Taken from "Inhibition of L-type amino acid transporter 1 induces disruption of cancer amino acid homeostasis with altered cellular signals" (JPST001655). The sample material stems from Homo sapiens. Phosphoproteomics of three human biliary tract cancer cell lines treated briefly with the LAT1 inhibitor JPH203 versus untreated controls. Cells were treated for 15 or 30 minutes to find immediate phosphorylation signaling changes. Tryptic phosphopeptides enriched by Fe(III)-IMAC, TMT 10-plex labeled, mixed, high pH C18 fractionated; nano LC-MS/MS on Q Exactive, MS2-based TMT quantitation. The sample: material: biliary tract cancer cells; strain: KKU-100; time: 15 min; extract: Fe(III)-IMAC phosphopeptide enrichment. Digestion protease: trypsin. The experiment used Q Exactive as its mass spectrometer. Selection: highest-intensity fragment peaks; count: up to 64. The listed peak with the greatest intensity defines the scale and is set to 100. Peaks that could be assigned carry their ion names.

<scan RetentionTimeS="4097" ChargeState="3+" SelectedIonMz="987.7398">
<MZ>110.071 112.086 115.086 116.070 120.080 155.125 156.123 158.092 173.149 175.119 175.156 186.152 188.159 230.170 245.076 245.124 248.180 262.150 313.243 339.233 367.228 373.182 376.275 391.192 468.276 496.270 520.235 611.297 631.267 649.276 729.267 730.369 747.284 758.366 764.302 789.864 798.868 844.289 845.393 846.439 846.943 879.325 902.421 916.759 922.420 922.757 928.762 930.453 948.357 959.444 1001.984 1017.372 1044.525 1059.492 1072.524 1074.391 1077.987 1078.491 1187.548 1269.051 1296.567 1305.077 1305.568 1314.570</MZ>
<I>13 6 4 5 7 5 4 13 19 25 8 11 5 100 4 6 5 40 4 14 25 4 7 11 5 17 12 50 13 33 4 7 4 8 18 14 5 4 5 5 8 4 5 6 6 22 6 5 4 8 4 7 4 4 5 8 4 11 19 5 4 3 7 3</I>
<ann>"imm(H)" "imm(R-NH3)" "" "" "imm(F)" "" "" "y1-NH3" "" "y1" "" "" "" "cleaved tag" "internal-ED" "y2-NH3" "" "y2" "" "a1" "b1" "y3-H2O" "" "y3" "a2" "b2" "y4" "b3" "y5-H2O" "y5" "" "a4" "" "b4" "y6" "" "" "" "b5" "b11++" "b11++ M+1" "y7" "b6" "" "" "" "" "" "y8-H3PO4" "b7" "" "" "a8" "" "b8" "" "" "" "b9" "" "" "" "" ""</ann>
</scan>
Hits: {"[+229.1629]-HEDFSGGIDFK[+229.1629]GS[+79.9663]S[+79.9663]DDEEESR": 0.90}
Monoisotopic mass: 2960.2156 Da
Explained intensity: 70%
Bond coverage: 17 of 20
Source protein: ATPase family AAA domain-containing protein 5 (ATAD5, Q96QE3)
Observed mass: 2960.198 Da
Residues whose order the peaks leave open: F10-K11, G12-S14